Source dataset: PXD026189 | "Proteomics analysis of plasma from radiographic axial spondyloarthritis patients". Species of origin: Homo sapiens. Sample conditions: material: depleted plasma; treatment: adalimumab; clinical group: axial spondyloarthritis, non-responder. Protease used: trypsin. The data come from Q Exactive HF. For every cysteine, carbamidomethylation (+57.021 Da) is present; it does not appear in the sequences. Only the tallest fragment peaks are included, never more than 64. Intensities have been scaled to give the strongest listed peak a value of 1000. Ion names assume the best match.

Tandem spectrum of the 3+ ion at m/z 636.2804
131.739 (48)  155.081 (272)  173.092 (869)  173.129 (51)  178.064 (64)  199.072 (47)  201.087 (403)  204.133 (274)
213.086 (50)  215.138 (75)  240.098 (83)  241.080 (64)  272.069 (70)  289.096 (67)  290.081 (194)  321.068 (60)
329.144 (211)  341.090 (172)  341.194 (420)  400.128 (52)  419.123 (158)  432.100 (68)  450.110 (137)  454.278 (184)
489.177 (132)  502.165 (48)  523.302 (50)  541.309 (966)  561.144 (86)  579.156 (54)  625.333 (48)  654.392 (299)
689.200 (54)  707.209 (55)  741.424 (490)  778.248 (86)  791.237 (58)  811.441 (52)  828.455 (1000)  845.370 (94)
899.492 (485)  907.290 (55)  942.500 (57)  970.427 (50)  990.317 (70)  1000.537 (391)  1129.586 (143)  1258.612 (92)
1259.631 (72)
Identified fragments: y2+ +GK at 204.133; y3+ +H at 341.194; y4+ +L at 454.278; y5+ +S at 541.309; y6+ +I at 654.392; y7+ +S at 741.424; y8+ +S at 828.455; y9+ +A at 899.492; y10+ +T at 1000.537; y11+ +E at 1129.586; y12+ +E at 1258.612; b2+ +AE at 201.087; b3+ +Q at 329.144; b4+ +C at 489.177; b6+ +CE at 778.248; b7+ +E at 907.290; y5-H2O+ at 523.302; y15-NH3++ at 845.370; b8-H2O+ at 990.317; a2+ at 173.092; int. CE-H2O at 272.069; int. QC at 289.096; int. CE at 290.081; int. CC at 321.068; int. CEE at 419.123; int. CCE-H2O at 432.100; int. CCE at 450.110; int. CCEE at 579.156
Candidates, best first:
1) AEQCCEETASSISLHGK | 99%
Formula: C75H123N23O31S2; Precursor error: -0.2 ppm; Intensity explained: 83%; Bonds covered: 14 of 16; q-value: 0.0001; Protein match: Complement component C9 (C9, P02748); Location: 251-267; Observed mass: 1905.819 Da